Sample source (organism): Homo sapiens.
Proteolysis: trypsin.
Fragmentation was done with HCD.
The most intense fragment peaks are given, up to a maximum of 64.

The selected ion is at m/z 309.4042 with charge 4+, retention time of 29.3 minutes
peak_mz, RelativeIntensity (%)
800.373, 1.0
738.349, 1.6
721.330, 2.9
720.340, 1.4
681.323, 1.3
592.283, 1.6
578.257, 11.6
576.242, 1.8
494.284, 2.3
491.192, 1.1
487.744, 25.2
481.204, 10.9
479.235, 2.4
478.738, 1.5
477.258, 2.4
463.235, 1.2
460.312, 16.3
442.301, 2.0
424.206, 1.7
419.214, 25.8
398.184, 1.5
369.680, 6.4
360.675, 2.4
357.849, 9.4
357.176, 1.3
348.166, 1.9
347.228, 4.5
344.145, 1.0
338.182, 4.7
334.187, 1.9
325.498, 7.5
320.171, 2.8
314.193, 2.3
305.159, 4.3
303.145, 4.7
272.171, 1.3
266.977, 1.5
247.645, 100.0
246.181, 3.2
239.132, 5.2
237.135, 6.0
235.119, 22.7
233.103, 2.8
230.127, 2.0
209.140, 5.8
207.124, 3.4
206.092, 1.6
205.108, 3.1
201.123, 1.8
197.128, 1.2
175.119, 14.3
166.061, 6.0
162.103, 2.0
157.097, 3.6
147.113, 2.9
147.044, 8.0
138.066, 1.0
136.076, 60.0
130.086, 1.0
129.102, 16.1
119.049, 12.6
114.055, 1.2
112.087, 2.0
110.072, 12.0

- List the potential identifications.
  1. YPHVEDYRR (0.99)

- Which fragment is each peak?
  110.072 imm(H)
112.087 imm(R-NH3)
136.076 imm(Y)
175.119 y1
207.124 internal PH-CO
209.140 internal HV-CO
235.119 internal PH
237.135 internal HV
239.132 y3-NH3++
247.645 y3++
305.159 y4++
314.193 y2-NH3
320.171 internal YR
325.498 y7+++
334.187 internal PHV
344.145 internal VED
357.849 y8+++
360.675 y5-H2O++
369.680 y5++
398.184 b3
419.214 y6++
477.258 y3-NH3
478.738 y7-H2O++
479.235 b4-H2O
481.204 internal HVED
487.744 y7++
494.284 y3
578.257 internal PHVED
592.283 y4-NH3
720.340 y5-H2O
721.330 y5-NH3
738.349 y5

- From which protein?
  Proteasome activator complex subunit 3 (PSME3, P61289), residues 196 to 204.

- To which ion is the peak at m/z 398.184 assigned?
  m/z 398.184 represents b3, namely the first 3 residues (YPH), charge 1+.